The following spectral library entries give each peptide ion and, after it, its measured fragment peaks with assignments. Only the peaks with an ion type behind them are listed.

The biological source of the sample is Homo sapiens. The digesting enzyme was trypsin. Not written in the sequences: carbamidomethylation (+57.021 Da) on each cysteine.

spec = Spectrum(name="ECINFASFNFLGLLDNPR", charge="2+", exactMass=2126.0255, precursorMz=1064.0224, Mz=np.array([272.172, 386.215, 501.236, 614.322, 664.275, 717.297, 727.407, 735.308, 784.426, 822.343, 897.510, 1044.577, 1083.438, 1158.629, 1212.512, 1305.699, 1392.750, 1463.770, 1724.876]), relInt=np.array([237, 461, 294, 797, 710, 216, 188, 316, 1000, 182, 791, 210, 209, 470, 342, 291, 266, 482, 572]), ann=["y_2", "y_3", "y_4", "y_5", "b_5", "b_6-H2O", "y_6", "b_6", "y_7", "b_7", "y_8", "y_9", "b_9", "y_10", "b_10-H2O", "y_11", "y_12", "y_13", "y_15"])
ID confidence: 99%